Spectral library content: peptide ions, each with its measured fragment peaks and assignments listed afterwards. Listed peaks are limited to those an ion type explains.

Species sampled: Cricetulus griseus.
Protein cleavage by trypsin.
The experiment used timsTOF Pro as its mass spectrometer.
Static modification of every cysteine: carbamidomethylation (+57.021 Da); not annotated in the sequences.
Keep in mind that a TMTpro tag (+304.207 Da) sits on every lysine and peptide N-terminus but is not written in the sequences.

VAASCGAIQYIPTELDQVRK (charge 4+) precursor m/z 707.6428
136.077	481	imm Y
305.211	112	cleaved tag
404.277	133	b1
451.318	66	y1
475.317	307	b2
546.353	225	b3
615.374	63	b4-H2O
633.384	149	b4
765.424	53	a5
793.419	71	b5
850.439	417	b6
888.988	31	y12-NH3 2+
893.483	86	a7
897.504	54	y12 2+
921.477	536	b7
1034.572	86	b8
1292.742	182	y8
1389.801	999	y9
1502.874	223	y10
1665.952	260	y11
Estimated probability: 99%

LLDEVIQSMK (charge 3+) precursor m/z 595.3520
390.224	44	y4-H2O 2+
418.302	84	b1
451.319	215	y1
503.387	20	a2
531.381	132	b2
582.361	97	y2
646.406	628	b3
669.393	194	y3
747.454	250	a4
775.451	999	b4
780.425	55	y4-NH3
797.448	69	y4
846.521	125	a5
874.522	196	b5
910.529	15	y5
Estimated probability: 99%

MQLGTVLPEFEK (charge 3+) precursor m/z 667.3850
120.082	604	imm F
305.215	84	cleaved tag
436.254	300	b1
451.321	338	y1
477.271	52	y5 2+
536.318	83	a2
562.343	43	y2-H2O
564.311	826	b2
580.358	374	y2
649.400	45	a3
660.370	47	b3-NH3
677.395	304	b3
727.429	586	y3
734.417	432	b4
807.464	262	a5
817.454	999	b5-H2O
835.463	909	b5
838.462	109	y4-H2O
856.474	147	y4
916.512	160	b6-H2O
934.534	308	b6
953.524	523	y5
1047.628	73	b7
Estimated probability: 99%